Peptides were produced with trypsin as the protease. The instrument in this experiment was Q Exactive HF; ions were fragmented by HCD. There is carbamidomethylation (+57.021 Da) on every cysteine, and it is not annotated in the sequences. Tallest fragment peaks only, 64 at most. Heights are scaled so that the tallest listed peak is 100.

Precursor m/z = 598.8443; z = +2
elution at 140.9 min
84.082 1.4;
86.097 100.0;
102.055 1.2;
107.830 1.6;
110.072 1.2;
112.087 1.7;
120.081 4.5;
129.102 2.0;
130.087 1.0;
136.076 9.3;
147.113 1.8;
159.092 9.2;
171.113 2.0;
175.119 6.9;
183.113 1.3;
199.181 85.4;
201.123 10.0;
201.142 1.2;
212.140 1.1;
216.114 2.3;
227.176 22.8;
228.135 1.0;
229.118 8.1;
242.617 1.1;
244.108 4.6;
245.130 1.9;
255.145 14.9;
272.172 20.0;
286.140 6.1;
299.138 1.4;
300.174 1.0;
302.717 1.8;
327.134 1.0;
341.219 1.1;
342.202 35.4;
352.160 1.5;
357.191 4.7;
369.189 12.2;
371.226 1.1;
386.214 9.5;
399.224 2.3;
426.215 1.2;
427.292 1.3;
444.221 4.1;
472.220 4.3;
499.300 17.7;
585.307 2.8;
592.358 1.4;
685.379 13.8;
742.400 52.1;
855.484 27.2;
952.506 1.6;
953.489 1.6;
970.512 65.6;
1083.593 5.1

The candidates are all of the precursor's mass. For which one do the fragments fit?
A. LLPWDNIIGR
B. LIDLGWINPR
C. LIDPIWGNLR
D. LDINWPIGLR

B, LIDLGWINPR. The b and y ions that match come to 4 for A, 11 for B, 6 for C and 6 for D.

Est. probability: 99%
Assigned peaks: 86.10: L/I immonium; 112.09: R-NH3 immonium; 159.09: W immonium; 171.11: internal-LG; 175.12: y1; 199.18: a2; 201.12: internal-ID-CO; 216.11: internal-GW-CO; 227.18: b2; 228.14: internal-IN; 229.12: internal-ID; 244.11: internal-GW; 255.15: y2-NH3; 272.17: y2; 286.14: internal-DLG; 300.17: internal-WI; 342.20: b3; 357.19: internal-LGW; 369.19: y3-NH3; 386.21: y3; 399.22: internal-IDLG; 472.22: internal-DLGW; 499.30: y4; 685.38: y5; 742.40: y6; 855.48: y7; 952.51: y8-H2O; 953.49: y8-NH3; 970.51: y8; 1083.59: y9